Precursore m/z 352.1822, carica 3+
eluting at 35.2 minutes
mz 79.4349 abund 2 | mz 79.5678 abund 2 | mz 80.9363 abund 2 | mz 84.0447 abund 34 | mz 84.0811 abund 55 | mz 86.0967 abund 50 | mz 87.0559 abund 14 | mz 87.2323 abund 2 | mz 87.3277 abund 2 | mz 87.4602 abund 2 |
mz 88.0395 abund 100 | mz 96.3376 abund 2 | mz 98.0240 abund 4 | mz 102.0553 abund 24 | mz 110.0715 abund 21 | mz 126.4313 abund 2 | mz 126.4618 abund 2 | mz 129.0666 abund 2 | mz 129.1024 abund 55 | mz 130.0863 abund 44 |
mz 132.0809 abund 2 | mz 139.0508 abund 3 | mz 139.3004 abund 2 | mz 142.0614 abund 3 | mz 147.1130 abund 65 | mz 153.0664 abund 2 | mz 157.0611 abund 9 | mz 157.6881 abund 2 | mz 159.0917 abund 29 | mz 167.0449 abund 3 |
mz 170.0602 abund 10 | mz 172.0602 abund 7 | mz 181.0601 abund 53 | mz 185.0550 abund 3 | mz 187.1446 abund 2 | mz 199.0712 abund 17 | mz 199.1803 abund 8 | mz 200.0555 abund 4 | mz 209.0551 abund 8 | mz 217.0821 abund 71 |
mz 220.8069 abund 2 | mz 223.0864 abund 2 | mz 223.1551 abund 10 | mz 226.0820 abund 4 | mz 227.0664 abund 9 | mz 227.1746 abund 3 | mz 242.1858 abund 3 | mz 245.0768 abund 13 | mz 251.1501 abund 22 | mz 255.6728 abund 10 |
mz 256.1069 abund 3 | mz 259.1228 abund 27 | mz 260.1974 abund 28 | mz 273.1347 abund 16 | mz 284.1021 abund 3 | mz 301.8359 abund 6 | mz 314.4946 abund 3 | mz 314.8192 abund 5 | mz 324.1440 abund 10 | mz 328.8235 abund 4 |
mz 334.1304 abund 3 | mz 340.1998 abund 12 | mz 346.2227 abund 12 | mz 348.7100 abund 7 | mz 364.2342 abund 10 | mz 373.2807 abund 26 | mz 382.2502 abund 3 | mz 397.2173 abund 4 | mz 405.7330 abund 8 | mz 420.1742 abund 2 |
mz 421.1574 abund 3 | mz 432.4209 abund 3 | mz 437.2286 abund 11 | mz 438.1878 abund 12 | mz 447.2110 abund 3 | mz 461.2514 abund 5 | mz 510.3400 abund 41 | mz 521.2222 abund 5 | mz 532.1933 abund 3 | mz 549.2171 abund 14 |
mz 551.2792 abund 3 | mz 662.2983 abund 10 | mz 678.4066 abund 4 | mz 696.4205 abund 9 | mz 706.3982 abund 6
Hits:
* DENWHLLK - 0.99
Calculated monoisotopic mass: 1053.5243 Da | Error: +0.4 ppm | Intensity explained: 73% | Bonds covered: 6 of 7 | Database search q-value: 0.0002 | From protein: Probable Xaa-Pro aminopeptidase P (SMACR_08089, A0A8S8ZKU6) | Position in protein: 152-159 | Species: Sordaria macrospora | Observed mass: 1053.525 Da | Termini: one end was not made by the enzyme | Order not fixed by the main ion series: D1-E2
Peak assignments:
m/z 84.0447: imm(E-H2O)
m/z 84.0811: imm(K-NH3)
m/z 86.0967: imm(L/I)
m/z 87.0559: imm(N)
m/z 88.0395: a1
m/z 102.0553: imm(E)
m/z 110.0715: imm(H)
m/z 129.1024: y1-H2O
m/z 130.0863: y1-NH3
m/z 147.1130: y1
m/z 159.0917: imm(W)
m/z 187.1446: y3++
m/z 199.1803: int. LL-CO
m/z 217.0821: a2
m/z 223.1551: int. HL-CO
m/z 227.0664: b2-H2O
m/z 227.1746: int. LL
m/z 242.1858: y2-H2O
m/z 245.0768: b2
m/z 251.1501: int. HL
m/z 255.6728: y4++
m/z 260.1974: y2
m/z 324.1440: int. WH
m/z 340.1998: y5-NH3++
m/z 348.7100: y5++
m/z 364.2342: int. HLL
m/z 373.2807: y3
m/z 397.2173: y6-NH3++
m/z 405.7330: y6++
m/z 437.2286: int. WHL
m/z 438.1878: int. NWH
m/z 461.2514: y7-H2O++
m/z 510.3400: y4
m/z 696.4205: y5

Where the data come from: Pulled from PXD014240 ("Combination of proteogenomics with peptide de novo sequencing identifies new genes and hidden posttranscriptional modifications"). The biological source of the sample is Sordaria macrospora. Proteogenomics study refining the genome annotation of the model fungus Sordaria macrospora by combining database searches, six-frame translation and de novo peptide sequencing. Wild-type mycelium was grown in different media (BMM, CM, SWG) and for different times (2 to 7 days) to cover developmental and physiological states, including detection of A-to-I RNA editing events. The sample: strain: R19027 (wild type); genotype: wild type; genome: PRJNA391581; material: mycelium; time: 7 days; medium: BMM liquid medium; method: trypsin digestion, pH 8. Protease used: trypsin.